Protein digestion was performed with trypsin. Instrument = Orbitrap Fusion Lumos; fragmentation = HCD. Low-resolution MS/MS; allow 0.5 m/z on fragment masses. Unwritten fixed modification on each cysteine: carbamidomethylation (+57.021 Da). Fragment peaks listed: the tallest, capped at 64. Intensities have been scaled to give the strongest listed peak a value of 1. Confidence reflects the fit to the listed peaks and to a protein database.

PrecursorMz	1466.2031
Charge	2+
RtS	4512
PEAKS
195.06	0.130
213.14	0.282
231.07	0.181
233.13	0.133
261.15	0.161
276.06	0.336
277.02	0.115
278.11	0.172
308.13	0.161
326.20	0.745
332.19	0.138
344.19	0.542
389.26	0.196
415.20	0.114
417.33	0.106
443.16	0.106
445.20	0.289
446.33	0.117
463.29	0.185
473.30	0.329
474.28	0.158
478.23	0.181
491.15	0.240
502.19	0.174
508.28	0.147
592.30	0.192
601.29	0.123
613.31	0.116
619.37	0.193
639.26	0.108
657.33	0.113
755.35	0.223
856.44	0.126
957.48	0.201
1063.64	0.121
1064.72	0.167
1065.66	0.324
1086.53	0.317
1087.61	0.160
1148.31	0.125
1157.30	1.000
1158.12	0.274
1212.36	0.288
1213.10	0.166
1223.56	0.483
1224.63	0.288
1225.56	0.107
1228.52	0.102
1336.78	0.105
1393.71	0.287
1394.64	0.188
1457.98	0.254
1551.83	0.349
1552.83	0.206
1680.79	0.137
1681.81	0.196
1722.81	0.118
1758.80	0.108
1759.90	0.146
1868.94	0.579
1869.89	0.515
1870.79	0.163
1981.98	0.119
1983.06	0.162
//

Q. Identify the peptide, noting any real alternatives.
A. ETLFQPSFIGMESAGIHETTYNSIMK (almost certain, 99%)

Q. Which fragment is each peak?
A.
213.14: b2-H2O+
231.07: b2+
261.15: y2-NH3+
278.11: y2+
326.20: b3-H2O+
344.19: b3+
463.29: a4+
473.30: b4-H2O+
478.23: y4+
491.15: b4+
592.30: y5+
601.29: b5-H2O+
619.37: b5+
755.35: y6+
856.44: y7+
957.48: y8+
1063.64: b9+
1086.53: y9+
1087.61: y9+ iso1
1157.30: y21++
1223.56: y10+
1224.63: y10+ iso1
1336.78: y11+
1393.71: y12+
1394.64: y12+ iso1
1551.83: y14+
1552.83: y14+ iso1
1680.79: y15+
1868.94: y17+
1869.89: y17+ iso1
1981.98: y18+
1983.06: y18+ iso1

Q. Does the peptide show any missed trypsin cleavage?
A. No, none.

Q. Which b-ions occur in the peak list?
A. b2, b3, b4, b5 and b9.

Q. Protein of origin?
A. Actin, alpha skeletal muscle (ACTA1, P68133), residues 261 to 286 (shared; other genes: 3).